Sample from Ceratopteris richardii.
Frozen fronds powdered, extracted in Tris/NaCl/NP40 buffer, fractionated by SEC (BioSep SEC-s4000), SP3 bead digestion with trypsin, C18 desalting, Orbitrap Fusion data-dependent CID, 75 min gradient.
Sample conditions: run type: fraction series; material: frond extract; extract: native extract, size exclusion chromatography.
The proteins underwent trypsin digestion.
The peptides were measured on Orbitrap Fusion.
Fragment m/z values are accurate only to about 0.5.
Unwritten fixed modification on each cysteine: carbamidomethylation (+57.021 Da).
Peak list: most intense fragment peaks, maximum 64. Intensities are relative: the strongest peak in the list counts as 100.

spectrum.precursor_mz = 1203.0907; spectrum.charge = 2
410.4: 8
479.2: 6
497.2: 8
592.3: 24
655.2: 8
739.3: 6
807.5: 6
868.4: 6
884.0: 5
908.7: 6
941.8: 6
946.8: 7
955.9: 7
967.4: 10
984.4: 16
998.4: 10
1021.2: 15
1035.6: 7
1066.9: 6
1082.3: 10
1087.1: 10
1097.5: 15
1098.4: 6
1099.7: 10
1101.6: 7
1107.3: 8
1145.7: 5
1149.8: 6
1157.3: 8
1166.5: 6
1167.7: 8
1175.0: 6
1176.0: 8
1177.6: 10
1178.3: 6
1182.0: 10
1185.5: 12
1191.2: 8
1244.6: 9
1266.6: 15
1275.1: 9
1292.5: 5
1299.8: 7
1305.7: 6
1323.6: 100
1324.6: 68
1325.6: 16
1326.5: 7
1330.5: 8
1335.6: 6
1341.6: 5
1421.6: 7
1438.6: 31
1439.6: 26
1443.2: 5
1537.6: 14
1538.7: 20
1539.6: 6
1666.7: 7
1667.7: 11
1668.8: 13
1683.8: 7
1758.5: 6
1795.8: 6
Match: [Gln->pyro-Glu]-QLNASLEEVDPEITDIIEHEK (confident)
Elemental formula: C104H165N25O40
Theoretical neutral mass: 2404.1646 Da
Mass error: +0.9 ppm
Matched intensity: 50%
Protein: Serine hydroxymethyltransferase (KP509_37G044200, A0A8T2Q8E3)
Position in protein: 56-76
Species: Ceratopteris richardii
Peaks accounted for:
479.2: b5-H2O
497.2: b5
592.3: b6-H2O
655.2: y5
739.3: b7
868.4: b8
967.4: b9
984.4: y8
998.4: y17++
1097.5: y9
1098.4: y9 13C
1305.7: y11-H2O
1323.6: y11
1324.6: y11 13C
1438.6: y12
1439.6: y12 13C
1537.6: y13
1666.7: y14
1795.8: y15